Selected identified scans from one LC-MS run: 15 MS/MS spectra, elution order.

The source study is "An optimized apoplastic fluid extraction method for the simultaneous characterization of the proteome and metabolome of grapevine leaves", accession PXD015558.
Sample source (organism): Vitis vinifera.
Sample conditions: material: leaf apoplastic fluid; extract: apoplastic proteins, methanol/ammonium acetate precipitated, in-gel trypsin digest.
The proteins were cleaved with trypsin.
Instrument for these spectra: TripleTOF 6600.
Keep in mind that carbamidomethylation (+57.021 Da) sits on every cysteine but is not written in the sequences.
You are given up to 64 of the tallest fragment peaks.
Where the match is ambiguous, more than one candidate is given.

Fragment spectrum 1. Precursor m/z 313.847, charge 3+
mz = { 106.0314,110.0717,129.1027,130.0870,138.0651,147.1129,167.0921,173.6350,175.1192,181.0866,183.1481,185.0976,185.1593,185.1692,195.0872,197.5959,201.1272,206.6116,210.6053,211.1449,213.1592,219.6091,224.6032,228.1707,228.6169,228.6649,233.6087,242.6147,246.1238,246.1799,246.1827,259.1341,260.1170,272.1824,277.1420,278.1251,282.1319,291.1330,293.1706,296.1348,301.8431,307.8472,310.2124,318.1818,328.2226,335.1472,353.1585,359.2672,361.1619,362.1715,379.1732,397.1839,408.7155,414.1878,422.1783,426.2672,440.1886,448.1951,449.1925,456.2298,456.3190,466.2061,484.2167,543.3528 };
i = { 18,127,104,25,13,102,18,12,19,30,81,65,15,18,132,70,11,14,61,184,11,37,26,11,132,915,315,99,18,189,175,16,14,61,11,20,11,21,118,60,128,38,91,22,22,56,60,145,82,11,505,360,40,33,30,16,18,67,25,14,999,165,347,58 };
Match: HGTTSPLVK
Estimated probability: 99%
Calculated monoisotopic mass: 938.5185 Da
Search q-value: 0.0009
Matched peaks:
m/z 456.3190: y4
m/z 228.6649: y4²⁺
m/z 379.1732: b4-H2O
m/z 397.1839: b4
m/z 484.2167: b5
m/z 233.6087: b5-H2O²⁺
m/z 246.1799: y2
m/z 211.1449: int(PL)
m/z 466.2061: b5-H2O
m/z 359.2672: y3
m/z 195.0872: b2
m/z 110.0717: imm(H)
m/z 129.1027: y1-H2O
m/z 147.1129: y1
m/z 242.6147: b5²⁺
m/z 310.2124: int(PLV)
m/z 183.1481: int(PL-CO)
m/z 272.1824: y5²⁺
m/z 296.1348: b3
m/z 543.3528: y5
m/z 307.8472: parent-H2O³⁺
m/z 130.0870: y1-NH3
m/z 291.1330: b6²⁺
m/z 278.1251: b3-H2O
m/z 185.1692: int(LV-CO)
m/z 167.0921: a2
m/z 213.1592: int(LV)
m/z 228.1707: y2-H2O
m/z 282.1319: b6-H2O²⁺

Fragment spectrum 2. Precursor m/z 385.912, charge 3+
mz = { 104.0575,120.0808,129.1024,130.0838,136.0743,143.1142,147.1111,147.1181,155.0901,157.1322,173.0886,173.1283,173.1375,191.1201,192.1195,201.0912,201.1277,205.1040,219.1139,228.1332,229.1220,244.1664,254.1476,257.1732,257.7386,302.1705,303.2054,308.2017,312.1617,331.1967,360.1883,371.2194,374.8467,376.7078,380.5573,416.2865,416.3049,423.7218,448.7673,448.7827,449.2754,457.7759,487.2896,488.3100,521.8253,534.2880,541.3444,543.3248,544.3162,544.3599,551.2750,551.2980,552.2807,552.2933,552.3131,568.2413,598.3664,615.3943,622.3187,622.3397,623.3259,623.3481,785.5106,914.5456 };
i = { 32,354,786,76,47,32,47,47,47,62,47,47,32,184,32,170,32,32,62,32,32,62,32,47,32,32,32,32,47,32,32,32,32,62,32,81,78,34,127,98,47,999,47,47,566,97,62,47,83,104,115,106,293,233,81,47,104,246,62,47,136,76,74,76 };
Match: LKEAVAQLRK
Estimated probability: 99%
Calculated monoisotopic mass: 1154.7135 Da
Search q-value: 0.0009
Matched peaks:
m/z 457.7759: y8²⁺
m/z 129.1024: y1-H2O
m/z 521.8253: y9²⁺
m/z 615.3943: y5
m/z 448.7673: y8-H2O²⁺
m/z 544.3599: y4
m/z 598.3664: y5-NH3
m/z 416.3049: y3
m/z 130.0838: y1-NH3
m/z 914.5456: y8
m/z 785.5106: y7
m/z 541.3444: b5
m/z 147.1111: y1
m/z 449.2754: y8-NH3²⁺
m/z 303.2054: y2
m/z 308.2017: y5²⁺
m/z 371.2194: b3

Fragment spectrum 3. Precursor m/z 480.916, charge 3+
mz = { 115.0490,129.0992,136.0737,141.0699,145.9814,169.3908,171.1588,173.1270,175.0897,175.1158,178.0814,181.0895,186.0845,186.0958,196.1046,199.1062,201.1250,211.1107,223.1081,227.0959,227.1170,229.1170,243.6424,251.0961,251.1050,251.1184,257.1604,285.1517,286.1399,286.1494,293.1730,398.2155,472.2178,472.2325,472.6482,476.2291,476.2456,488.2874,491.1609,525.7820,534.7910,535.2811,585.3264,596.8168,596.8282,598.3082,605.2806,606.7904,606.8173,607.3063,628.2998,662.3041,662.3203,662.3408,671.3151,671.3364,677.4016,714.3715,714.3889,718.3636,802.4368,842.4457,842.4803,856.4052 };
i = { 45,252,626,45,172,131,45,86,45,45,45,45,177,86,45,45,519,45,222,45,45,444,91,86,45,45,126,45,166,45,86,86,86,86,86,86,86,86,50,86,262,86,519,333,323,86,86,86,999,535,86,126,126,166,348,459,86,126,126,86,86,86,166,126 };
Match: VEGSPEKEPELAR
Estimated probability: 99%
Calculated monoisotopic mass: 1439.7256 Da
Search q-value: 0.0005
Matched peaks:
m/z 606.8173: y11²⁺
m/z 201.1250: a2
m/z 585.3264: y5
m/z 671.3364: y12²⁺
m/z 229.1170: b2
m/z 534.7910: y9²⁺
m/z 286.1399: b3
m/z 662.3408: y12-H2O²⁺
m/z 842.4803: y7
m/z 714.3715: y6
m/z 856.4052: b8
m/z 293.1730: y5²⁺
m/z 488.2874: y4
m/z 525.7820: y9-H2O²⁺
m/z 598.3082: b11²⁺
m/z 175.1158: y1
m/z 211.1107: b2-H2O

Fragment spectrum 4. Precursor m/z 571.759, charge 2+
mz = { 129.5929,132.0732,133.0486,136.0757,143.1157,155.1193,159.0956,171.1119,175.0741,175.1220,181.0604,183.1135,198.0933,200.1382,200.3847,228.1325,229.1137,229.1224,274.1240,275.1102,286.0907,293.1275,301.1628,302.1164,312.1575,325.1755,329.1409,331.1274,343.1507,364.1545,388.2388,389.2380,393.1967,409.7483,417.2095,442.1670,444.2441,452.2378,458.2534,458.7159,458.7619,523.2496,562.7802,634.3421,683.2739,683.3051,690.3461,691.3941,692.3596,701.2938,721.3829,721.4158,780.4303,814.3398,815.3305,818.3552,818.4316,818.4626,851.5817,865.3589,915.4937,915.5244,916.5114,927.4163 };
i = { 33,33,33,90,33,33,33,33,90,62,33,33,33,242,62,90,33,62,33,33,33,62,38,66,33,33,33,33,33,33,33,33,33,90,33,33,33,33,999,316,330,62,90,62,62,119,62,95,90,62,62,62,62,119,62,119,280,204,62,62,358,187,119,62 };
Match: ASGIMCAYNR
Estimated probability: 90%
Calculated monoisotopic mass: 1141.5008 Da
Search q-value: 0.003
Matched peaks:
m/z 683.3051: y5
m/z 814.3398: y6
m/z 136.0757: imm(Y)
m/z 562.7802: parent-H2O²⁺
m/z 175.1220: y1
m/z 523.2496: y4
m/z 815.3305: y6 iso1
m/z 927.4163: y7
m/z 198.0933: b3-H2O
m/z 452.2378: y3

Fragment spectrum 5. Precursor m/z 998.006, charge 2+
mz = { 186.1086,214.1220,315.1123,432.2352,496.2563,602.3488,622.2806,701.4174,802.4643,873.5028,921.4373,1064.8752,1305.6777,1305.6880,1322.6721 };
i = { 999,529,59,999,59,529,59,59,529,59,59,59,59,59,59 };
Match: NVVDGSTTFNSATVAVVGEK
Estimated probability: 90%
Calculated monoisotopic mass: 1993.9956 Da
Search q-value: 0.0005
Matched peaks:
m/z 432.2352: y4
m/z 214.1220: b2
m/z 602.3488: y6
m/z 802.4643: y8
m/z 701.4174: y7
m/z 873.5028: y9
m/z 921.4373: b9
m/z 1305.6777: y13-NH3
m/z 1322.6721: y13

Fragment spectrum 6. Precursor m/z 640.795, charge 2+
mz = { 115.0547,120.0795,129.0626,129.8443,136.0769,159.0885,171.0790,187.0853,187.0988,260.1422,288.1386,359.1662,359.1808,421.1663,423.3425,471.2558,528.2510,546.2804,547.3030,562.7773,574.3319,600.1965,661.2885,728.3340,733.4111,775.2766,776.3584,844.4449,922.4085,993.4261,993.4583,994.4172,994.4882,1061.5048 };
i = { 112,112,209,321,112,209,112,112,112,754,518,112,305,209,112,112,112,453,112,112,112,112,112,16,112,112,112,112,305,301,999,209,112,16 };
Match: TWAFNDGQWR
Estimated probability: 90%
Calculated monoisotopic mass: 1279.5734 Da
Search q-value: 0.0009
Matched peaks:
m/z 993.4583: y8
m/z 260.1422: a2
m/z 288.1386: b2
m/z 546.2804: y4
m/z 922.4085: y7
m/z 120.0795: imm(F)
m/z 359.1662: b3
m/z 661.2885: y5
m/z 775.2766: b7-NH3

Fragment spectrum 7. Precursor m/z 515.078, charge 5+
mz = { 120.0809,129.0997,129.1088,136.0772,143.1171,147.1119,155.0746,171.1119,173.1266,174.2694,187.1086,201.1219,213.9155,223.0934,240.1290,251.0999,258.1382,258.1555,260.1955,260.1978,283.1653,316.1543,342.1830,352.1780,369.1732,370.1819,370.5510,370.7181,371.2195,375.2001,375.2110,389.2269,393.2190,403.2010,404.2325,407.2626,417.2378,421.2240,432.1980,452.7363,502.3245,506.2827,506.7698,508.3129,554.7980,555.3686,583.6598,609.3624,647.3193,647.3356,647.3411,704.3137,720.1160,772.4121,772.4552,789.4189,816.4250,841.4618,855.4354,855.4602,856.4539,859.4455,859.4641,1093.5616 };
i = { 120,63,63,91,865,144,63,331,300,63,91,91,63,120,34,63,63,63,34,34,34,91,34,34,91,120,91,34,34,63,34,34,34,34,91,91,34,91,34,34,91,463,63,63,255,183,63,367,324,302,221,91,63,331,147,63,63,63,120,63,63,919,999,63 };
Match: SLDVITHHIYNLGPGVDTHLIEK
Estimated probability: 90%
Calculated monoisotopic mass: 2570.3493 Da
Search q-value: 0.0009
Matched peaks:
m/z 506.2827: y9²⁺
m/z 772.4121: b14-NH3²⁺
m/z 647.3356: b11²⁺
m/z 173.1266: a2
m/z 554.7980: y10²⁺
m/z 147.1119: y1
m/z 136.0772: imm(Y)
m/z 201.1219: b2
m/z 316.1543: b3
m/z 369.1732: int(PGVD)
m/z 502.3245: y4
m/z 129.0997: y1-H2O
m/z 258.1382: y2-H2O
m/z 855.4602: y7
m/z 856.4539: y7 iso1
m/z 370.7181: y6²⁺
m/z 371.2195: y3-H2O
m/z 389.2269: y3

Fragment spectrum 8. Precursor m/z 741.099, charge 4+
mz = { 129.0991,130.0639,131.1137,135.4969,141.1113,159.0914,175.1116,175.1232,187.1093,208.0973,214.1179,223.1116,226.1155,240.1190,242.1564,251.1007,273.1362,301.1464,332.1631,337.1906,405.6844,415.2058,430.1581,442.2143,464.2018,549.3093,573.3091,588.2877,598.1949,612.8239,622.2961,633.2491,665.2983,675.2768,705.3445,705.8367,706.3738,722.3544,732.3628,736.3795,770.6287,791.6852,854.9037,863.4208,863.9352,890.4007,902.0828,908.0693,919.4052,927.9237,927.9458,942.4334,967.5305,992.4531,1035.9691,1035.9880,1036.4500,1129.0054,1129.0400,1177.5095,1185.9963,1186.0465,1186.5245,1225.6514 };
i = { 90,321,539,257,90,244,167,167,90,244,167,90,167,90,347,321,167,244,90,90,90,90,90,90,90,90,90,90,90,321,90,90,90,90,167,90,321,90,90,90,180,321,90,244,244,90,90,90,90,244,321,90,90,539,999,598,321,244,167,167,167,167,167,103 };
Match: IQYSVNWSEEGEEADKEYMTQIRR
Estimated probability: 90%
Calculated monoisotopic mass: 2960.3611 Da
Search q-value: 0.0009
Matched peaks:
m/z 1035.9691: y17²⁺
m/z 992.4531: y16²⁺
m/z 242.1564: b2
m/z 612.8239: y9²⁺
m/z 927.9458: y15²⁺
m/z 159.0914: imm(W)
m/z 301.1464: int(SVN)
m/z 863.4208: y14²⁺
m/z 863.9352: y14²⁺ iso1
m/z 1129.0054: y18²⁺
m/z 175.1232: y1
m/z 705.3445: b6
m/z 1177.5095: y19-NH3²⁺
m/z 1186.0465: y19²⁺
m/z 1186.5245: b20-H2O²⁺
m/z 573.3091: b5-H2O
m/z 705.8367: y11²⁺
m/z 854.9037: y14-NH3²⁺
m/z 919.4052: y15-NH3²⁺
m/z 967.5305: y7

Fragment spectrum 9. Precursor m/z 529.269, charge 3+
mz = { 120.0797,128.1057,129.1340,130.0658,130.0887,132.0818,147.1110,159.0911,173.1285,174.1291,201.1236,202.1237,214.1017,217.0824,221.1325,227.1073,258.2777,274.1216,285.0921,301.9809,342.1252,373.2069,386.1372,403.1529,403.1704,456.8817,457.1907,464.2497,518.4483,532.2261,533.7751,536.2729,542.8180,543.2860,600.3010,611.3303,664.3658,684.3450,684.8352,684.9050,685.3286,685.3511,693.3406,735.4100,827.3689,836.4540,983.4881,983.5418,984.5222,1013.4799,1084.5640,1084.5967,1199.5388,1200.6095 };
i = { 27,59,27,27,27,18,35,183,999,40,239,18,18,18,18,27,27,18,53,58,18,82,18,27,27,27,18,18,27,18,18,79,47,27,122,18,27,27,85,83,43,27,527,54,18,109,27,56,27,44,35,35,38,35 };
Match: SIWDTFTAKYPEK
Estimated probability: 99%
Calculated monoisotopic mass: 1584.7824 Da
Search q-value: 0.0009
Protein's organism: Vitis vinifera
Matched peaks:
m/z 173.1285: a2
m/z 693.3406: y11²⁺
m/z 201.1236: b2
m/z 159.0911: imm(W)
m/z 600.3010: y10²⁺
m/z 836.4540: y7
m/z 684.8352: y11-NH3²⁺
m/z 373.2069: y3
m/z 536.2729: y4
m/z 735.4100: y6
m/z 685.3286: y11-NH3²⁺ iso1
m/z 174.1291: a2 iso1
m/z 147.1110: y1
m/z 1084.5640: y9
m/z 120.0797: imm(F)
m/z 130.0658: y2-NH3²⁺
m/z 130.0887: y1-NH3
m/z 227.1073: int(PE)
m/z 664.3658: y5
m/z 684.3450: y11-H2O²⁺
m/z 202.1237: b2 iso1
m/z 217.0824: int(DT)
m/z 464.2497: int(TAKY)
m/z 533.7751: y9-H2O²⁺

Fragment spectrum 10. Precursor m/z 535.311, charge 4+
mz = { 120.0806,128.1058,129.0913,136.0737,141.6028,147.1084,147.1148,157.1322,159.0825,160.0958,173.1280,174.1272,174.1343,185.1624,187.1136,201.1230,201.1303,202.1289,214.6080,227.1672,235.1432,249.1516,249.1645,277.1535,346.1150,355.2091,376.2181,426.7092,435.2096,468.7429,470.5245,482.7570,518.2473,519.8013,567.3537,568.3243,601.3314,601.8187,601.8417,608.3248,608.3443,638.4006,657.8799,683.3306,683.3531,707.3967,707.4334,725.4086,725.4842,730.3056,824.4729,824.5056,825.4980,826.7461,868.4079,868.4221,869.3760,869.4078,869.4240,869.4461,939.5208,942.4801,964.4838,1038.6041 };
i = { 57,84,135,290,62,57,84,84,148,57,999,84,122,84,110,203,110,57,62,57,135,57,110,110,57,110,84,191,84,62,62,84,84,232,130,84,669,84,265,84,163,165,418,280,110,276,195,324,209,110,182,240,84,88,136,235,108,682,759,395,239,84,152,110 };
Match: KLLPDASVIYVNTHDVLLK
Estimated probability: 99%
Calculated monoisotopic mass: 2137.2147 Da
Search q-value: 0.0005
Matched peaks:
m/z 601.3314: y10²⁺
m/z 657.8799: y11²⁺
m/z 725.4086: b7
m/z 136.0737: imm(Y)
m/z 707.3967: y12²⁺
m/z 601.8417: y10²⁺ iso1
m/z 939.5208: y8
m/z 519.8013: y9²⁺
m/z 824.4729: b8
m/z 638.4006: b6
m/z 567.3537: b5
m/z 1038.6041: y9
m/z 147.1148: y1
m/z 376.2181: int(VIY)
m/z 825.4980: y7

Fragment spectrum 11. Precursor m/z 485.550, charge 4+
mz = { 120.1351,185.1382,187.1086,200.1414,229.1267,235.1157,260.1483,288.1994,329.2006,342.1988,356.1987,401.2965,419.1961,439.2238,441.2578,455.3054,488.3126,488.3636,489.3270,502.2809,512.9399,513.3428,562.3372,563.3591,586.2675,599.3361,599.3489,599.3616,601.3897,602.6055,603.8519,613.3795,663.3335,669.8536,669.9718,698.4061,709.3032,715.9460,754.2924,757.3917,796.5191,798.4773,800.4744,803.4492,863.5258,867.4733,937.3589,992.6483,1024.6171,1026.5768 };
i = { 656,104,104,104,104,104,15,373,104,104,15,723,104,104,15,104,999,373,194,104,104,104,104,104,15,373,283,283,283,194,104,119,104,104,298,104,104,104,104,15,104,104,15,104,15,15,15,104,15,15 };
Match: MKKPVVLLDVTNLSLLR
Estimated probability: 99%
Calculated monoisotopic mass: 1938.1700 Da
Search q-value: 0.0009
Protein's organism: Vitis vinifera
Matched peaks:
m/z 488.3126: y4
m/z 401.2965: y3
m/z 288.1994: y2
m/z 601.3897: y5
m/z 342.1988: b9³⁺
m/z 455.3054: b8²⁺
m/z 562.3372: b10²⁺
m/z 603.8519: b11-H2O²⁺
m/z 698.4061: y6-NH3
m/z 796.5191: b7
m/z 798.4773: y7-H2O
m/z 260.1483: b2
m/z 1024.6171: b9

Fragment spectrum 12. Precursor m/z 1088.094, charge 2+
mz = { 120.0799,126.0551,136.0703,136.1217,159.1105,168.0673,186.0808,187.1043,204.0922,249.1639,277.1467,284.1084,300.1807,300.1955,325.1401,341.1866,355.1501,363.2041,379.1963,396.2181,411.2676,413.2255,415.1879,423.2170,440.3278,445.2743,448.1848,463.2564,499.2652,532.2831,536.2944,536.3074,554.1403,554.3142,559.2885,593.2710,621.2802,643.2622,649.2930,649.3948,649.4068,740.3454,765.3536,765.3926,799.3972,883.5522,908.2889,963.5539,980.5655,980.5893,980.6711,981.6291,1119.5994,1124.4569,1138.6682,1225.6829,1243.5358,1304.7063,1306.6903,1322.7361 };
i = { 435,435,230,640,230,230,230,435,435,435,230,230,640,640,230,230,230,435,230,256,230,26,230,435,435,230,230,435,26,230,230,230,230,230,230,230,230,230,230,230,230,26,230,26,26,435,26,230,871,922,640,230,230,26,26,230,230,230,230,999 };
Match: SVLYIGGYPSGTPPEVLLQGK
Estimated probability: 90%
Calculated monoisotopic mass: 2174.1623 Da
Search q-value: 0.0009
Matched peaks:
m/z 1322.7361: y13
m/z 980.5893: y9
m/z 300.1955: b3
m/z 187.1043: b2
m/z 463.2564: b4
m/z 883.5522: y8
m/z 159.1105: a2
m/z 445.2743: y4
m/z 536.3074: int(PPEVL)
m/z 649.3948: int(PPEVLL)
m/z 963.5539: y9-NH3
m/z 1225.6829: y12
m/z 1304.7063: y13-H2O
m/z 1138.6682: y11

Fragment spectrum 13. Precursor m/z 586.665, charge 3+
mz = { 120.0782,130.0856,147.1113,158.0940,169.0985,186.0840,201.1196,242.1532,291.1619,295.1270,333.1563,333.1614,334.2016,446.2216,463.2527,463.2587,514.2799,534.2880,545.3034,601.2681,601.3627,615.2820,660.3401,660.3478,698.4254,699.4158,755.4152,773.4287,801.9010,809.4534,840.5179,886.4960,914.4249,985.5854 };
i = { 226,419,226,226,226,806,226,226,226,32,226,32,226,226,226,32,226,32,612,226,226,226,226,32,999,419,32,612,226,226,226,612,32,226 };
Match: NAFLVDIVSTPNGAVLK
Estimated probability: 99%
Calculated monoisotopic mass: 1756.9723 Da
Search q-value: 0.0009
Matched peaks:
m/z 698.4254: y7
m/z 186.0840: b2
m/z 545.3034: b5
m/z 773.4287: b7
m/z 886.4960: y9
m/z 130.0856: y1-NH3
m/z 120.0782: imm(F)
m/z 147.1113: y1
m/z 158.0940: a2
m/z 333.1563: b3
m/z 601.3627: y6
m/z 660.3401: b6
m/z 985.5854: y10
m/z 755.4152: b7-H2O

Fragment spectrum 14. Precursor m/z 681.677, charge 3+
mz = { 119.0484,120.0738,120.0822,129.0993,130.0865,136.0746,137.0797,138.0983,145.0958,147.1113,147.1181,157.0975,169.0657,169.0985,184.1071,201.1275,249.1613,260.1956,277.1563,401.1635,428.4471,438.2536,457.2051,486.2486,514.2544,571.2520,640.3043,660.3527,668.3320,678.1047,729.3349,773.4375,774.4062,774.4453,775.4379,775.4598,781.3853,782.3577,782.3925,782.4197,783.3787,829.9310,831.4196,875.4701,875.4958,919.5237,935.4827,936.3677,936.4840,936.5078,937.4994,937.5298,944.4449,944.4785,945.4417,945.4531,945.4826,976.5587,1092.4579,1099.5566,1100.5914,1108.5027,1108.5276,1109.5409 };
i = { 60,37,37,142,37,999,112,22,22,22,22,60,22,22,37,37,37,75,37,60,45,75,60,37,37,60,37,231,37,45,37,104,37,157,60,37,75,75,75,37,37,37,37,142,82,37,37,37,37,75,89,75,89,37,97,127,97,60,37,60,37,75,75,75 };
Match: NPPDFPIYYYLGVEDIK
Estimated probability: 99%
Calculated monoisotopic mass: 2042.0037 Da
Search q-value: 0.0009
Matched peaks:
m/z 136.0746: imm(Y)
m/z 660.3527: y6
m/z 129.0993: y1-H2O
m/z 137.0797: imm(Y) iso1
m/z 773.4375: y7
m/z 945.4417: b8 iso1
m/z 944.4449: b8
m/z 260.1956: y2
m/z 781.3853: b7
m/z 782.3925: b7 iso1
m/z 936.5078: y8
m/z 401.1635: int(GVED)
m/z 457.2051: int(PPDF)
m/z 571.2520: b5
m/z 1099.5566: y9
m/z 120.0822: imm(F)
m/z 130.0865: y1-NH3
m/z 184.1071: a2
m/z 486.2486: y4-H2O
m/z 147.1113: y1

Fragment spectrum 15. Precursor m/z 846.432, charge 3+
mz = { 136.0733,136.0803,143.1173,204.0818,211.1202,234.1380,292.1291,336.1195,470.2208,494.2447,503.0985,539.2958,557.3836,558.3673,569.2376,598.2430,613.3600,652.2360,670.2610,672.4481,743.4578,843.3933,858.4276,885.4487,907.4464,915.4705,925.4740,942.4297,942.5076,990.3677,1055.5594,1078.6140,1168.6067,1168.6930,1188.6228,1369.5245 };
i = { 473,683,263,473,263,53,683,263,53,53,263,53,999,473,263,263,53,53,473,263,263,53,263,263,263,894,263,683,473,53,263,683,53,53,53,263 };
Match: TDDGNIAVVGILYQYGDADPLLSK
Estimated probability: 90%
Calculated monoisotopic mass: 2536.2697 Da
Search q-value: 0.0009
Matched peaks:
m/z 557.3836: y5
m/z 915.4705: y9
m/z 292.1291: int(YQ)
m/z 942.4297: b10
m/z 136.0733: imm(Y)
m/z 670.2610: b7-NH3
m/z 336.1195: int(YGD)
m/z 598.2430: b6-H2O
m/z 743.4578: y7
m/z 858.4276: y8
m/z 885.4487: b9
m/z 1055.5594: b11
m/z 234.1380: y2
m/z 1168.6067: b12
m/z 1188.6228: y11-H2O